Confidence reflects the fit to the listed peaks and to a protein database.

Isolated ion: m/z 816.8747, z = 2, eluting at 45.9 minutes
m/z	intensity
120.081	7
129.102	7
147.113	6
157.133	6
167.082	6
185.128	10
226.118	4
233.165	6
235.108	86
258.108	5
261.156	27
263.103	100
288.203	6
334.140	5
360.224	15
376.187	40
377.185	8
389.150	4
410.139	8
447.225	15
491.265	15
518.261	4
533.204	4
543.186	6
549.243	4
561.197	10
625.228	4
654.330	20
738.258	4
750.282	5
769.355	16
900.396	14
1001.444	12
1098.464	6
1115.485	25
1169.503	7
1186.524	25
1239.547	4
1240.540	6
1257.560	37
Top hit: DFIAANTMDYMVNK (99%)
PTMs: none
Molecular formula: C71H109N17O23S2
Theoretical neutral mass: 1631.7324 Da
Precursor error: +1.5 ppm
Bond coverage: 12 of 13
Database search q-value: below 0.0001
Ion assignments: imm(F) (120.081) | y1-H2O (129.102) | y1 (147.113) | int(IA-CO) (157.133) | int(IA) (185.128) | a2 (235.108) | y2 (261.156) | b2 (263.103) | y3 (360.224) | b3 (376.187) | int(MDY) (410.139) | b4 (447.225) | y4 (491.265) | b5 (518.261) | y9-H2O 2+ (549.243) | y5 (654.330) | y6 (769.355) | y7 (900.396) | y8 (1001.444) | y9-NH3 (1098.464) | y9 (1115.485) | y10-NH3 (1169.503) | y10 (1186.524) | y11-H2O (1239.547) | y11-NH3 (1240.540) | y11 (1257.560)

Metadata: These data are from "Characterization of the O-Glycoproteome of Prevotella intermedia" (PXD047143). Sample species: Prevotella intermedia ATCC 25611 = DSM 20706. Conditions of this sample: strain: ATCC 25611. The protease here was trypsin. Measurements were performed with Orbitrap Fusion Lumos as the instrument.